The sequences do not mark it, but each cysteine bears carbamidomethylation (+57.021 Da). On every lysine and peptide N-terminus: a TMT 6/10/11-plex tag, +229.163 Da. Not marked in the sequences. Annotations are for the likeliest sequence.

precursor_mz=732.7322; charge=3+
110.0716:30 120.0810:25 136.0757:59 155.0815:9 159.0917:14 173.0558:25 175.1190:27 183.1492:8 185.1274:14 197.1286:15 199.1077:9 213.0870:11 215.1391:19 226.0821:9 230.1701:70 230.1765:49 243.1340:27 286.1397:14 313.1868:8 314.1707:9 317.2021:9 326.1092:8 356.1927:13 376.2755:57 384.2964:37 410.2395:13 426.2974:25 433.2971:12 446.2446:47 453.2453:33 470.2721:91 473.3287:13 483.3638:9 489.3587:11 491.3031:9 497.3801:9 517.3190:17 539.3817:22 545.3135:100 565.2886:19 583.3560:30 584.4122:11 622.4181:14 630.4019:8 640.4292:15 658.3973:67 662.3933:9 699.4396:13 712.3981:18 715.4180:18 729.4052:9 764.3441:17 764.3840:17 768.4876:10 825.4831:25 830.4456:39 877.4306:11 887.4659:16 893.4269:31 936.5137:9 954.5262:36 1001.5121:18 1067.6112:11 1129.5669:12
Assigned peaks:
545.3135: b3
470.2721: y4
230.1701: tag ion
658.3973: b4
446.2446: b2
830.4456: b6
954.5262: y8
453.2453: y4-NH3
583.3560: y5
175.1190: y1
243.1340: IE internal
173.0558: GD internal
825.4831: y7
215.1391: IE-CO internal
712.3981: y6
1001.5121: b8
715.4180: b5
517.3190: a3
887.4659: b7
286.1397: IGD internal
356.1927: y3-NH3
1129.5669: b9
1067.6112: y9
936.5137: y8-H2O
199.1077: PT internal
317.2021: b1
630.4019: a4
Proposed sequence: SEVIGDGNQIEIEIPPTR
Match confidence: very strong
PTMs: only the fixed ones
Formula: C92[13C]4H159N24[15N]O33
Share of listed intensity explained: 55%
Precursor neutral mass: 2195.175 Da

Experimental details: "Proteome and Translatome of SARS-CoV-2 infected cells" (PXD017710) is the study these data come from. Organism(s): Homo sapiens. Recorded for this sample: run type: fraction series; material: cells; fraction: 2. Digested with trypsin. The measurements used Q Exactive HF as the mass spectrometer and HCD for fragmentation.